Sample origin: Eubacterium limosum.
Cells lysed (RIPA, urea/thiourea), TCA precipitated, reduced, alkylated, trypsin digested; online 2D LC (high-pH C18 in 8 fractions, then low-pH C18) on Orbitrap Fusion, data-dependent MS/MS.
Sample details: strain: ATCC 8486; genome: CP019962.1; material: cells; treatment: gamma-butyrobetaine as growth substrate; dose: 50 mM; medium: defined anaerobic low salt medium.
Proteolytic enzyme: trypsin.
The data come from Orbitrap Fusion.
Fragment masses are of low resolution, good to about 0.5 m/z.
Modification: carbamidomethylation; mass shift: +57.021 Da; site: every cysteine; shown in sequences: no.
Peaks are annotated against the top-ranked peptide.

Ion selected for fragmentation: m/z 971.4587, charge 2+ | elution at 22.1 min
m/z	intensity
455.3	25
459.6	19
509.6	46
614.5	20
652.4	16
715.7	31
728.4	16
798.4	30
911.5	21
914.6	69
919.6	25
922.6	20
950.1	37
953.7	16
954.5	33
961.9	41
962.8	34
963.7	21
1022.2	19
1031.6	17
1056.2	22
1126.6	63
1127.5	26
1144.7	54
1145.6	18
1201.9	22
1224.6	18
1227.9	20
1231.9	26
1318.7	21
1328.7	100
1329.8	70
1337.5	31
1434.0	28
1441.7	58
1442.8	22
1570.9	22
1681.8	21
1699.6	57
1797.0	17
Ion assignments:
m/z 509.6: y4
m/z 798.4: y7 +SSD
m/z 911.5: y8 +I
m/z 1126.6: y10 +SQ
m/z 1227.9: y11 +T
m/z 1328.7: y12 +T
m/z 1441.7: y13 +I
m/z 1570.9: y14 +E
m/z 1699.6: y15 +E
m/z 914.6: y16 2+ +K
m/z 614.5: b5
m/z 715.7: b6 +T
m/z 1031.6: b9 +TSQ
m/z 1144.7: b10 +I
m/z 1231.9: b11 +S
m/z 1318.7: b12 +S
m/z 1434.0: b13 +D
m/z 1681.8: y15-H2O
m/z 1127.5: y10 13C
m/z 1145.6: b10 13C
m/z 1329.8: y12 13C
m/z 1442.8: y13 13C
Proposed sequence: NKEEITTSQISSDTCTK (99%)
PTMs: only the fixed ones
Calculated monoisotopic mass: 1940.8997 Da
Error: +1.6 ppm
Intensity explained: 66%
Measured neutral mass: 1940.903 Da
Residues whose order the peaks leave open: S8-Q9, T14-K17